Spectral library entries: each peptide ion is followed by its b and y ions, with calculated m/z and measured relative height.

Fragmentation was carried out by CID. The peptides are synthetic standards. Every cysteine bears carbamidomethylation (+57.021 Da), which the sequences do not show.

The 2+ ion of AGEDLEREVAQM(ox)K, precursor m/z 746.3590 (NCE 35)
258.108 | 2 [b3]
294.148 | 12 [y2]
361.181 | 1 [y6^2+]
373.135 | 3 [b4]
386.185 | 2 [b7^2+]
422.207 | 4 [y3]
439.232 | 1 [y7^2+]
450.707 | 1 [b8^2+]
486.219 | 6 [b5]
493.244 | 20 [y4]
500.241 | 4 [b9^2+]
503.753 | 2 [y8^2+]
535.759 | 4 [b10^2+]
560.295 | 100 [y9^2+]
592.312 | 8 [y5]
599.789 | 8 [b11^2+]
615.262 | 9 [b6]
617.808 | 28 [y10^2+]
673.306 | 7 [b12^2+]
682.330 | 18 [y11^2+]
721.355 | 5 [y6]
771.363 | 9 [b7]
877.456 | 15 [y7]
900.406 | 20 [b8]
999.474 | 59 [b9]
1006.499 | 5 [y8]
1070.511 | 52 [b10]
1119.583 | 3 [y9]
1198.570 | 57 [b11]
1234.610 | 1 [y10]
1345.605 | 9 [b12]
1363.652 | 6 [y11]

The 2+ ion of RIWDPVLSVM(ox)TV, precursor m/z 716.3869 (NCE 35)
219.134 | 5 [y2]
270.192 | 2 [b2]
366.169 | 25 [y3]
384.214 | 1 [b6^2+]
440.756 | 1 [b7^2+]
456.272 | 13 [b3]
465.238 | 11 [y4]
484.272 | 1 [b8^2+]
552.270 | 42 [y5]
571.299 | 33 [b4]
607.324 | 32 [b10^2+]
657.847 | 71 [b11^2+]
665.354 | 41 [y6]
668.352 | 3 [b5]
764.422 | 1 [y7]
767.420 | 48 [b6]
861.475 | 23 [y8]
880.504 | 100 [b7]
967.536 | 28 [b8]
976.502 | 11 [y9]
1066.604 | 49 [b9]
1162.581 | 2 [y10]
1213.640 | 21 [b10]
1314.688 | 1 [b11]

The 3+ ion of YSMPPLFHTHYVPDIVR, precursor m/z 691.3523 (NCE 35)
194.139 | 1 [y3^2+]
251.103 | 2 [b2]
274.187 | 1 [y2]
300.179 | 1 [y5^2+]
382.143 | 1 [b3]
387.271 | 2 [y3]
431.245 | 1 [y7^2+]
479.196 | 1 [b4]
487.234 | 1 [b8^2+]
499.775 | 1 [y8^2+]
502.298 | 1 [y4]
550.298 | 1 [y9^2+]
576.249 | 1 [b5]
599.351 | 7 [y5]
606.287 | 2 [b10^2+]
618.828 | 2 [y10^2+]
698.420 | 1 [y6]
737.353 | 4 [b12^2+]
748.904 | 1 [y12^2+]
785.879 | 1 [b13^2+]
797.430 | 16 [y13^2+]
843.393 | 2 [b14^2+]
845.957 | 100 [y14^2+]
861.483 | 2 [y7]
899.935 | 1 [b15^2+]
911.477 | 17 [y15^2+]
949.469 | 4 [b16^2+]
954.993 | 9 [y16^2+]
973.460 | 1 [b8]
998.542 | 1 [y8]
1074.508 | 1 [b9]
1099.589 | 1 [y9]
1211.567 | 1 [b10]
1236.648 | 1 [y10]
1473.698 | 1 [b12]
1593.854 | 1 [y13]
1690.906 | 1 [y14]

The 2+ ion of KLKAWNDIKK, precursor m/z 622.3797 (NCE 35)
242.186 | 19 [b2]
275.208 | 8 [y2]
314.202 | 1 [b5^2+]
370.281 | 16 [b3]
371.224 | 3 [b6^2+]
388.292 | 37 [y3]
402.224 | 1 [y6^2+]
428.737 | 3 [b7^2+]
437.743 | 2 [y7^2+]
441.318 | 5 [b4]
485.279 | 8 [b8^2+]
501.790 | 44 [y8^2+]
503.319 | 7 [y4]
549.327 | 64 [b9^2+]
558.332 | 95 [y9^2+]
617.362 | 1 [y5]
627.398 | 2 [b5]
741.441 | 6 [b6]
803.441 | 29 [y6]
856.468 | 100 [b7]
874.478 | 71 [y7]
969.552 | 77 [b8]
1002.573 | 43 [y8]
1097.647 | 43 [b9]
1115.657 | 25 [y9]

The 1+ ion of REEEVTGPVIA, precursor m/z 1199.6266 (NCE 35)
399.260 | 3 [y4]
415.194 | 38 [b3]
456.282 | 5 [y5]
544.236 | 77 [b4]
557.329 | 4 [y6]
643.305 | 8 [b5]
656.398 | 3 [y7]
744.352 | 28 [b6]
801.374 | 43 [b7]
898.427 | 10 [b8]
914.483 | 2 [y9]
997.495 | 49 [b9]
1043.526 | 1 [y10]
1110.579 | 100 [b10]

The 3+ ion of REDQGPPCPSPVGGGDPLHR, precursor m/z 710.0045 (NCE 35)
201.093 | 1 [b3^2+]
213.135 | 1 [y3^2+]
261.661 | 8 [y4^2+]
265.122 | 1 [b4^2+]
286.151 | 1 [b2]
293.633 | 2 [b5^2+]
312.178 | 6 [y2]
319.174 | 1 [y5^2+]
342.159 | 6 [b6^2+]
347.685 | 1 [y6^2+]
376.196 | 3 [y7^2+]
390.685 | 6 [b7^2+]
401.178 | 16 [b3]
404.707 | 11 [y8^2+]
425.262 | 6 [y3]
454.241 | 3 [y9^2+]
470.701 | 14 [b8^2+]
502.767 | 83 [y10^2+]
519.227 | 3 [b9^2+]
522.315 | 59 [y4]
529.237 | 16 [b4]
546.283 | 5 [y11^2+]
562.743 | 21 [b10^2+]
586.258 | 56 [b5]
594.810 | 40 [y12^2+]
611.269 | 17 [b11^2+]
637.342 | 7 [y5]
660.804 | 41 [b12^2+]
683.311 | 15 [b6]
689.314 | 12 [b13^2+]
694.363 | 10 [y6]
717.825 | 1 [b14^2+]
723.351 | 5 [y14^2+]
746.336 | 2 [b15^2+]
751.385 | 22 [y7]
771.878 | 25 [y15^2+]
780.363 | 3 [b7]
800.388 | 17 [y16^2+]
803.849 | 21 [b16^2+]
808.406 | 100 [y8]
852.376 | 1 [b17^2+]
864.418 | 11 [y17^2+]
907.474 | 17 [y9]
940.394 | 84 [b8]
977.447 | 15 [b19^2+]
986.453 | 3 [y19^2+]
1004.527 | 87 [y10]
1037.447 | 1 [b9]
1091.559 | 6 [y11]
1124.479 | 51 [b10]
1188.612 | 21 [y12]
1221.532 | 1 [b11]
1320.600 | 4 [b12]
1348.643 | 1 [y13]
1377.622 | 1 [b13]
1434.643 | 1 [b14]
1445.695 | 1 [y14]
1491.665 | 1 [b15]
1542.748 | 1 [y15]
1606.691 | 3 [b16]
1816.828 | 1 [b18]